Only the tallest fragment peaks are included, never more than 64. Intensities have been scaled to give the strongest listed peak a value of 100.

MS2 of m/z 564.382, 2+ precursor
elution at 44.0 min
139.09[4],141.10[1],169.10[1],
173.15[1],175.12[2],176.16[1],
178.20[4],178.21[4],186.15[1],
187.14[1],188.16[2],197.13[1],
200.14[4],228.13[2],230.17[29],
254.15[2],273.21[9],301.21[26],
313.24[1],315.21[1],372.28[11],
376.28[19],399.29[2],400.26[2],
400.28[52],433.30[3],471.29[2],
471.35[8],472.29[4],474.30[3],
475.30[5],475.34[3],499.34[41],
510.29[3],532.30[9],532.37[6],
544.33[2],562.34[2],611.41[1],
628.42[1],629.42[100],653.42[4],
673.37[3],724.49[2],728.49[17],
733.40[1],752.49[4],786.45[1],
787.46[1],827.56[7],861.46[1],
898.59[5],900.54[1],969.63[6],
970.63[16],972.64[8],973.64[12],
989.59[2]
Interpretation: (+229.16)-AVVPGVK(+229.16) (99%)
PTMs: a TMT 6/10/11-plex tag on the N-terminus and a TMT 6/10/11-plex tag on K7 | Share of listed intensity explained: 73% | Backbone bonds with an ion: 6 of 6 | From protein: Endoplasmic reticulum membrane protein complex subunit 7 (Emc7, Q9EP72) | Species: Mus musculus | Measured neutral mass: 1126.749 Da
Assigned peaks: 376.28 [y1 +K(+229.16)] | 475.34 [y2 +V] | 532.37 [y3 +G] | 629.42 [y4 +P] | 315.21 [y4^2] | 728.49 [y5 +V] | 827.56 [y6 +V] | 301.21 [b1 +(+229.16)-A] | 400.28 [b2 +V] | 499.34 [b3 +V] | 653.42 [b5 +PG] | 752.49 [b6 +V] | 611.41 [y4-H2O] | 273.21 [a1] | 372.28 [a2] | 471.35 [a3] | 724.49 [a6] | 197.13 [VP internal] | 254.15 [VPG internal] | 230.17 [cleaved tag]

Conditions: The sample was prepared from Mus musculus. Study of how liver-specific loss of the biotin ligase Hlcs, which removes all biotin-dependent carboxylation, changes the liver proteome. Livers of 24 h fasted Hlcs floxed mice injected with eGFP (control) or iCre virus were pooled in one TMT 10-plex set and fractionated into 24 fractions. Conditions of this sample: run type: fraction series; material: liver; genotype: Hlcs floxed; time: 24 h fasted; tmt mix: eGFP-injected control and iCre-injected Hlcs liver knockout; fraction: 11. The protease here was trypsin. MS/MS on Orbitrap Fusion Lumos, fragmentation by HCD.